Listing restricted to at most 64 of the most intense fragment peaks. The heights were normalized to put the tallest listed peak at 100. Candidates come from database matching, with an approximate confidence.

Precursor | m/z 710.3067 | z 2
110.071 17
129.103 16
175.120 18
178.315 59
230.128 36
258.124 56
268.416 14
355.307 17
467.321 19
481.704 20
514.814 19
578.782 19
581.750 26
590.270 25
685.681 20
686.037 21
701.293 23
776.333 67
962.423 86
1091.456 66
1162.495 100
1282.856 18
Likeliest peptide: AWAEWGEYHDR
Estimated confidence: 0.99
Competing matches: -
Modifications: none
Matched intensity: 68%
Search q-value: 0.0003
Observed mass: 1418.599 Da
Fragment assignments: 175.120 is y1, 590.270 is y4, 776.333 is y6, 962.423 is y7, 481.704 is y7++, 1091.456 is y8, 1162.495 is y9, 581.750 is y9++, 258.124 is b2, 230.128 is a2, 110.071 is immonium H

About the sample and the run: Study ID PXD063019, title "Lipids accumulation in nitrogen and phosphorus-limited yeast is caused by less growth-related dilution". Organisms in this study: Yarrowia lipolytica and Rhodotorula toruloides. Digestion was done with trypsin. Fragmentation mode: HCD.